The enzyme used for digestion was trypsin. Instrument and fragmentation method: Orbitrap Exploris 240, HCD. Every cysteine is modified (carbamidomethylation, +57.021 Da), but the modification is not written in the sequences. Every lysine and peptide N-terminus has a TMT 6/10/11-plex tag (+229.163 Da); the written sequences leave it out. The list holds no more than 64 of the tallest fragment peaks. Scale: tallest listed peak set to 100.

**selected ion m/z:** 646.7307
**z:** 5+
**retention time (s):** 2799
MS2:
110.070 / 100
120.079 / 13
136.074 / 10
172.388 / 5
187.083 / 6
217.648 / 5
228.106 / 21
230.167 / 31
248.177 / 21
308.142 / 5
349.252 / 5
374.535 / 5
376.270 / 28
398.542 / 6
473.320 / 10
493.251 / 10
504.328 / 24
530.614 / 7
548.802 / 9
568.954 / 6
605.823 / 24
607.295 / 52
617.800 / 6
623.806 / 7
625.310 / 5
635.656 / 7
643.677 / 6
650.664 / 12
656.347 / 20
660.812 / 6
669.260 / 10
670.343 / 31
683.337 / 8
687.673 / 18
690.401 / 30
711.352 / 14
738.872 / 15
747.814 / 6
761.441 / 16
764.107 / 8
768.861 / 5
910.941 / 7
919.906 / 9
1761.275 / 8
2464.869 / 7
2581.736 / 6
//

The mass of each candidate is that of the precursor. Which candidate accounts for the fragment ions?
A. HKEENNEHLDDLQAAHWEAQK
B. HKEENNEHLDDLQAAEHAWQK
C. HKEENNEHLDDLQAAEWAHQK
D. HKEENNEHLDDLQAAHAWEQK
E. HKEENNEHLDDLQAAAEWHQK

HKEENNEHLDDLQAAEHAWQK, candidate B. Counting the matched b and y ions gives 11 for A, 13 for B, 11 for C, 11 for D and 11 for E.

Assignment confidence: 99%
Ions assigned:
- imm. H, 110.070
- b(11) 3+, 607.295
- intact tag, 230.167
- b(7) 2+, 670.343
- y(3), 690.401
- y(1), 376.270
- y(2), 504.328
- b(6) 2+, 605.823
- b(13) 3+, 687.673
- y(4), 761.441
- b(8) 2+, 738.872
- b(14) 3+, 711.352
- b(5) 2+, 548.802
- b(9) 3+, 530.614
- b(10) 3+, 568.954